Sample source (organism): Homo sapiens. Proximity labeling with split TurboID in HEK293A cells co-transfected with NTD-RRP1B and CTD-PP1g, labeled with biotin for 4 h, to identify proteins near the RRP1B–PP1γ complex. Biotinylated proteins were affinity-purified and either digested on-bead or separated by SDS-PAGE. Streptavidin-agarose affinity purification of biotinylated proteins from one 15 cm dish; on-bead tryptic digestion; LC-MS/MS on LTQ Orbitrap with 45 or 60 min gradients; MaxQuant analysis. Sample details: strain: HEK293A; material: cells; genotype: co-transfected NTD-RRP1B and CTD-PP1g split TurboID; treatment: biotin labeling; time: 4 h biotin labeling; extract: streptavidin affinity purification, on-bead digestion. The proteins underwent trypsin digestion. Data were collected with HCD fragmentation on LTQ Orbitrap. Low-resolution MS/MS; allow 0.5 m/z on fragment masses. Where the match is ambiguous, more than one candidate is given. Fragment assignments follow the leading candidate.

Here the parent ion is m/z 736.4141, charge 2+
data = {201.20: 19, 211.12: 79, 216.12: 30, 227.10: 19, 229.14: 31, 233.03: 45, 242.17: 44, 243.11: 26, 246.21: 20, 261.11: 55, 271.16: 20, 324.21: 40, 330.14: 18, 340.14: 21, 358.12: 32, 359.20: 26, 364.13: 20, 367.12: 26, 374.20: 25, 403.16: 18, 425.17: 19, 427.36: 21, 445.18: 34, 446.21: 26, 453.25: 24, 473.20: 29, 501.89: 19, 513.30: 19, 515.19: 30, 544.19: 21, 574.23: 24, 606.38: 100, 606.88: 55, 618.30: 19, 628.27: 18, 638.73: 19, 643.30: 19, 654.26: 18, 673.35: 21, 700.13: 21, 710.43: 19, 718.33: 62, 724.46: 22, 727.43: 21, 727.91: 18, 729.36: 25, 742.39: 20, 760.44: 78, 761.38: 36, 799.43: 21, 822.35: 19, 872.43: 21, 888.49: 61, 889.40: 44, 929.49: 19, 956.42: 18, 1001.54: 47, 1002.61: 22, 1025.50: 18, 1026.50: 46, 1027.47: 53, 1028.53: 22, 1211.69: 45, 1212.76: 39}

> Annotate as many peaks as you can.
229.14: y2-NH3, 233.03: a2, 246.21: y2, 261.11: b2, 330.14: a3, 340.14: b3-H2O, 358.12: b3, 374.20: y4, 445.18: y5, 453.25: b4-H2O, 544.19: y6, 606.38: y12²⁺, 673.35: y7, 727.43: parent-H2O²⁺, 742.39: y8-H2O, 760.44: y8, 761.38: y8 13C, 799.43: b7, 888.49: y9, 889.40: y9 13C, 1001.54: y10, 1002.61: y10 13C, 1027.47: b9, 1028.53: b9 13C, 1211.69: y12, 1212.76: y12 13C

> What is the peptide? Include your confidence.
#1 EMPLLKSEVAAGVK, 99%

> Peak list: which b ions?
b2, b3, b7 and b9.

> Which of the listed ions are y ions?
y2, y4, y5, y6, y7, y8, y9, y10 and y12.

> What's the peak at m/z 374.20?
m/z 374.20 is assigned as y4, that is, the last 4 residues (AGVK), charge 1+.

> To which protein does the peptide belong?
Exosome complex component 10 (EXOSC10, Q01780), residues 578 to 591.